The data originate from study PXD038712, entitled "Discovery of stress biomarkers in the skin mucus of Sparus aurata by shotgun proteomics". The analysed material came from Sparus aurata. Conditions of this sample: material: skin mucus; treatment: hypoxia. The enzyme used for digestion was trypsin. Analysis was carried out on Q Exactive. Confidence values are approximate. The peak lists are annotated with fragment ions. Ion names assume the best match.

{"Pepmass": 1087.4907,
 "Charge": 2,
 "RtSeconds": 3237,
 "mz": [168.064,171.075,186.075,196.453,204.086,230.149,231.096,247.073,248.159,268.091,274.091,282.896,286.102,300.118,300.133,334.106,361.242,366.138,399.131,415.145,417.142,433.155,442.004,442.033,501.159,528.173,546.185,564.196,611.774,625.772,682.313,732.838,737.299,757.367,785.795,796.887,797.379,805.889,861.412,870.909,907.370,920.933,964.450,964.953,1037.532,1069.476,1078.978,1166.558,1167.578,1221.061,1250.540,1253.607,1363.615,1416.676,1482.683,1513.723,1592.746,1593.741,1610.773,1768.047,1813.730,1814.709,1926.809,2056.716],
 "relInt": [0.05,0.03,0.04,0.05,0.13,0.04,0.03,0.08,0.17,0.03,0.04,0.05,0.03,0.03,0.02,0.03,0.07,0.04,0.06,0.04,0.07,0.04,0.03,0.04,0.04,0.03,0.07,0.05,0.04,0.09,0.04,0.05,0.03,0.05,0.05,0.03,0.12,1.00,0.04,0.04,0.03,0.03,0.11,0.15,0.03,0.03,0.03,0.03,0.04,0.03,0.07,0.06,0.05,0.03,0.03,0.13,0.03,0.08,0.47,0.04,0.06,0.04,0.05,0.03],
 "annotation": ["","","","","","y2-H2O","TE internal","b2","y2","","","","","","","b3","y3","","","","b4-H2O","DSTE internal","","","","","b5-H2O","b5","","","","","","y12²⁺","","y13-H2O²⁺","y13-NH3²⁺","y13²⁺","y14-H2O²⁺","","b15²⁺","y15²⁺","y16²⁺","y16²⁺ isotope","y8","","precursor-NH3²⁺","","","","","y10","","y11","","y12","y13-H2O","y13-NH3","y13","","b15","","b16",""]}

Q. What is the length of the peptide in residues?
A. Peptide length = 18 residues.

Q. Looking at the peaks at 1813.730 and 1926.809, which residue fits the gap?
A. It works out to 113.079, which fits leucine or isoleucine (L/I) (residue mass 113.084).

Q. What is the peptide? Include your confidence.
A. MDSTEPPYSENRYNEITK (0.99)

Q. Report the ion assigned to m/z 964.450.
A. m/z: 964.450 | Ion: y16²⁺ | Description: the last 16 residues (STEPPYSENRYNEITK), charge 2+